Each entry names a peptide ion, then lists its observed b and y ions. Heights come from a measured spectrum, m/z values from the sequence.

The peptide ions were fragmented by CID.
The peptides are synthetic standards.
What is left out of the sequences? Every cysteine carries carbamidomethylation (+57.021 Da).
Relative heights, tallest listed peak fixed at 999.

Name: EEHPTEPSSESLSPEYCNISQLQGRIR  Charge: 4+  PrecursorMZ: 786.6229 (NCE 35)
[1410.602, 20] = b13
[1323.570, 10] = b12
[1210.486, 10] = b11
[1123.454, 20] = b10
[1075.537, 20] = y18^2+
[1011.015, 120] = y17^2+
[967.499, 120] = y16^2+
[916.780, 20] = y24^3+
[910.957, 699] = y15^2+
[907.379, 20] = b8
[870.527, 10] = y7
[867.441, 999] = y14^2+
[818.915, 40] = y13^2+
[807.732, 30] = y21^3+
[754.394, 40] = y12^2+
[746.371, 30] = y19^3+
[723.294, 30] = b6
[717.360, 30] = y18^3+
[705.805, 420] = b13^2+
[674.346, 30] = y17^3+
[672.862, 10] = y11^2+
[662.289, 100] = b12^2+
[645.335, 20] = y16^3+
[607.641, 110] = y15^3+
[605.747, 70] = b11^2+
[578.630, 220] = y14^3+
[562.231, 30] = b10^2+

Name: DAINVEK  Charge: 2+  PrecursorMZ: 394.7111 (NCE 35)
[642.309, 80] = b6
[602.351, 999] = y5
[513.267, 30] = b5
[489.267, 549] = y4
[414.198, 20] = b4
[375.224, 80] = y3
[337.198, 40] = y6^2+
[301.679, 60] = y5^2+
[300.155, 140] = b3
[276.155, 50] = y2
[187.071, 380] = b2
[147.113, 60] = y1

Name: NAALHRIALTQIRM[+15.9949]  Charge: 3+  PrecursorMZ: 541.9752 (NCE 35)
[961.550, 10] = y8
[848.466, 60] = y7
[777.429, 70] = y6
[755.438, 100] = y13^2+
[729.936, 20] = b13^2+
[719.919, 999] = y12^2+
[684.401, 729] = y11^2+
[664.345, 80] = y5
[663.369, 10] = b6
[627.859, 729] = y10^2+
[559.329, 130] = y9^2+
[531.314, 410] = b10^2+
[507.267, 380] = b5
[480.791, 549] = b9^2+
[435.238, 10] = y3
[424.737, 170] = y7^2+
[389.218, 20] = y6^2+
[388.730, 60] = b7^2+
[370.208, 30] = b4
[332.188, 50] = b6^2+
[257.124, 120] = b3
[186.087, 90] = b2

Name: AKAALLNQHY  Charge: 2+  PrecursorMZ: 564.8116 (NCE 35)
[947.542, 40] = b9
[929.484, 999] = y8
[858.447, 380] = y7
[810.483, 90] = b8
[787.410, 410] = y6
[682.425, 50] = b7
[674.326, 519] = y5
[568.382, 10] = b6
[529.293, 130] = y9^2+
[474.275, 539] = b9^2+
[465.246, 60] = y8^2+
[455.298, 270] = b5
[447.199, 40] = y3
[429.727, 50] = y7^2+
[394.208, 30] = y6^2+
[342.214, 100] = b4
[341.716, 20] = b7^2+
[319.140, 220] = y2
[271.176, 90] = b3
[228.152, 40] = b5^2+
[200.139, 190] = b2
[182.081, 30] = y1

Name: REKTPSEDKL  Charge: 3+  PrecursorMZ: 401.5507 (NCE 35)
[688.351, 143] = y6
[591.298, 95] = y5
[536.275, 999] = b9^2+
[515.294, 190] = b4
[472.228, 380] = b8^2+
[414.246, 619] = b3
[375.224, 95] = y3
[344.679, 761] = y6^2+
[260.197, 95] = y2
[258.150, 95] = b4^2+
[132.102, 48] = y1

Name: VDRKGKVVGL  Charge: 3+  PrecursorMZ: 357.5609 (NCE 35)
[572.377, 50] = y6
[486.303, 440] = y9^2+
[470.290, 999] = b9^2+
[441.780, 420] = b8^2+
[428.790, 909] = y8^2+
[392.245, 50] = b7^2+
[342.711, 939] = b6^2+
[286.692, 210] = y6^2+
[278.664, 190] = b5^2+
[250.153, 30] = b4^2+
[215.103, 210] = b2
[189.123, 90] = y2
[132.102, 120] = y1

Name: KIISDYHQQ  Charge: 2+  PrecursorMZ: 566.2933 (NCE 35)
[1003.484, 389] = y8
[985.510, 156] = b8
[890.400, 675] = y7
[857.452, 337] = b7
[777.316, 947] = y6
[720.393, 195] = b6
[690.284, 675] = y5
[575.257, 285] = y4
[557.329, 999] = b5
[502.246, 130] = y8^2+
[493.259, 402] = b8^2+
[445.704, 39] = y7^2+
[442.302, 26] = b4
[429.229, 104] = b7^2+
[412.194, 454] = y3
[355.270, 91] = b3
[275.135, 130] = y2
[242.186, 52] = b2